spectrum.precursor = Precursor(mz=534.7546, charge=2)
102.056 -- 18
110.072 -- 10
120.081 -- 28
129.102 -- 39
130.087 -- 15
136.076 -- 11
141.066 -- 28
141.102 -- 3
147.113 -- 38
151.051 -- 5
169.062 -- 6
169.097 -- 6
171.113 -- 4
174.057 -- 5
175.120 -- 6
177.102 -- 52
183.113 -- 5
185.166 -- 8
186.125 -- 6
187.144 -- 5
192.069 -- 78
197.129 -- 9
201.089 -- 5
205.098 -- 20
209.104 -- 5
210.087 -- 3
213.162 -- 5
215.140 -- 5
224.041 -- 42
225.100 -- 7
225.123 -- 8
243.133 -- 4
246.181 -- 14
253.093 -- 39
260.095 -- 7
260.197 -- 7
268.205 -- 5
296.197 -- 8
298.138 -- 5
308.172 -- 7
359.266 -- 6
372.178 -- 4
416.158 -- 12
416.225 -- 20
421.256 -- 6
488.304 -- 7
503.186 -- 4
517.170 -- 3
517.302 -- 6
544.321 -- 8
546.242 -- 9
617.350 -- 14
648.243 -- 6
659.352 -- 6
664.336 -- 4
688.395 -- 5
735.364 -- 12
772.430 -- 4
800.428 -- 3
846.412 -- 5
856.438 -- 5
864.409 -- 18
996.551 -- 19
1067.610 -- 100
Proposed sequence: GFEAM[Oxidation]GAEIK
Certainty: 0.99
Modified residues: oxidation on M5
Share of listed intensity explained: 30%
Order taken from the database: G1-F2, G6-E8
Peaks accounted for: 147.113 is y1, 260.197 is y2, 517.302 is y5, 664.336 is y6, 735.364 is y7, 864.409 is y8, 205.098 is b2, 129.102 is y1-H2O, 130.087 is y1-NH3, 846.412 is y8-H2O, 177.102 is a2, 102.056 is imm E, 120.081 is imm F

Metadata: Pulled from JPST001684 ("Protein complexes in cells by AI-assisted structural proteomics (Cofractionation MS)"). The sample analysed here came from Bacillus subtilis subsp. subtilis str. 168. Sample conditions: strain: 168. Proteins were proteolysed with trypsin. Recorded on Q Exactive.